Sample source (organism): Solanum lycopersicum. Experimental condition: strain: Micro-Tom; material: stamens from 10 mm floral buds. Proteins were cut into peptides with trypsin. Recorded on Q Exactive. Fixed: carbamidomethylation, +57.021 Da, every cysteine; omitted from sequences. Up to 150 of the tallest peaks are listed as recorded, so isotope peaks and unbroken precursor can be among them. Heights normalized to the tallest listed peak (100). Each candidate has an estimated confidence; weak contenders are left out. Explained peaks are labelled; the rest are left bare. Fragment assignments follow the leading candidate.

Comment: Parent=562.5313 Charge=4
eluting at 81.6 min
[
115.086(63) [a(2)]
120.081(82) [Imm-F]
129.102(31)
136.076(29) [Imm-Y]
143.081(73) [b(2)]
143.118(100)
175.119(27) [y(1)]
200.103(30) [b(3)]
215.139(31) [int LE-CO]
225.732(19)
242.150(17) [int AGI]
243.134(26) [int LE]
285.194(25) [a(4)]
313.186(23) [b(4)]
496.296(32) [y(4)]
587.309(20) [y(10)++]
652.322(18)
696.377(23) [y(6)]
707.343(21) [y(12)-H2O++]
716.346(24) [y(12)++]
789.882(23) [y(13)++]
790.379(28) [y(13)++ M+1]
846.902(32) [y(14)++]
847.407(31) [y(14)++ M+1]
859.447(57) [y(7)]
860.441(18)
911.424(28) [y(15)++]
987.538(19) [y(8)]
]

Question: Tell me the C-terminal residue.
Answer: Residue: arginine (R).

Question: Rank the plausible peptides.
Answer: AAGILENFEEGEKYAEHAIR (very strong, 99%)